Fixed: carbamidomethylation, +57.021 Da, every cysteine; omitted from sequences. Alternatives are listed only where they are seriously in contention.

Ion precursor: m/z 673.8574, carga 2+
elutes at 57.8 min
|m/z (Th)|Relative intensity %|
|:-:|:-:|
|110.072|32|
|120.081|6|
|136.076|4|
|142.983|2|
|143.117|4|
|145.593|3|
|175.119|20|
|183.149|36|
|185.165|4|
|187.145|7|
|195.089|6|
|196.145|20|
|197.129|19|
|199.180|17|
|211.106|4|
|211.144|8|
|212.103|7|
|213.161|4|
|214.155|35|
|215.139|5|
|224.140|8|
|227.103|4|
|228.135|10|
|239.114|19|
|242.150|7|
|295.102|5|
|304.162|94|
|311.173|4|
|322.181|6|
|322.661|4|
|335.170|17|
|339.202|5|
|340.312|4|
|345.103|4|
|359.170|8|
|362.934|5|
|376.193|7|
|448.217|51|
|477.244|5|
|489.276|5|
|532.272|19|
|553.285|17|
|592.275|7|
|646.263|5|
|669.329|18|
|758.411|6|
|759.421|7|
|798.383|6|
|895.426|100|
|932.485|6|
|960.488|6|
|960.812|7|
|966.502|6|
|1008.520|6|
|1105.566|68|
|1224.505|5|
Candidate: QLPLPEHIDER (confidence 0.99)
Molecular formula: C59H95N17O19
Mass error: +0.9 ppm
Matched intensity: 71%
Precursor neutral mass: 1345.700 Da
Annotation: y7 = 895.426; y2 = 304.162; y9 = 1105.566; y7(2+) = 448.217; internal LP-CO = 183.149; a2 = 214.155; immonium H = 110.072; y1 = 175.119; y4 = 532.272; y5 = 669.329; y5(2+) = 335.170; y9(2+) = 553.285; internal LP = 211.144; b2-H2O = 224.140; internal PEHID = 592.275; b2 = 242.150; y8 = 1008.520; y6 = 798.383; b3-NH3 = 322.181; b3 = 339.202; internal LPEH = 477.244; internal PE = 227.103

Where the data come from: Biological source: Homo sapiens. Peptides were fragmented with HCD.